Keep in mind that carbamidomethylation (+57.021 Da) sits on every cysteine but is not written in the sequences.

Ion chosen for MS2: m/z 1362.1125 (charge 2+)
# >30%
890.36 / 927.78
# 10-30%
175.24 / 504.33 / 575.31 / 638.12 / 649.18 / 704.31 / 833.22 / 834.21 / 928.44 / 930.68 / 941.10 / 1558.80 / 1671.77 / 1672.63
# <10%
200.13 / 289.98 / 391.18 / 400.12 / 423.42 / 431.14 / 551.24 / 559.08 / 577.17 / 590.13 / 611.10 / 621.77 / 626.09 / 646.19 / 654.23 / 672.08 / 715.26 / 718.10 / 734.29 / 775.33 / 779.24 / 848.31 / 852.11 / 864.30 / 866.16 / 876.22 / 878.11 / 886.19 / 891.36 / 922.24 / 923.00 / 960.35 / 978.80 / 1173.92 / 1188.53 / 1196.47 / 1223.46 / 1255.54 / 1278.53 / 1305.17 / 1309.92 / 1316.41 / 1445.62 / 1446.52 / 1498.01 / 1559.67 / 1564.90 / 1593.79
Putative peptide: DWECM[+15.9949]NSLLLEEPLSGEEALTDR (prob. 99%)
Modifications: oxidation on M5 | Formula: C114H179N29O44S2 | Theoretical neutral mass: 2722.2102 Da | Error: +0.1 ppm | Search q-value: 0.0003 | Taxon: Mus musculus | Precursor neutral mass: 2722.210 Da | Residues whose order the peaks leave open: D1-E3, C4-N6, S7-L8, E12-S15
Fragment matches: y(1) at 175.24 | y(2) at 289.98 | y(3) at 391.18 | b(3) at 431.14 | y(4) at 504.33 | y(5) at 575.31 | y(6) at 704.31 | y(7) at 833.22 | b(6)-H2O at 834.21 | b(6) at 852.11 | y(8) at 890.36 | y(8) M+1 at 891.36 | b(7)-NH3 at 922.24 | y(17)-H2O^2+ at 927.78 | y(9)-NH3 at 960.35 | b(10) at 1278.53 | y(12) at 1316.41 | y(13) at 1445.62 | y(14) at 1558.80 | y(14) M+1 at 1559.67 | y(15) at 1671.77 | y(15) M+1 at 1672.63

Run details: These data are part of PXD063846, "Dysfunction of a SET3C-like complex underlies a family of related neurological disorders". Origin (species): Mus musculus. Sample details: material: cells; treatment: bait: wild-type EGFP-ANKRD11. Protease for the digest: trypsin. Method used for fragmentation: HCD. The fragment scans are low resolution (about ±0.5 m/z).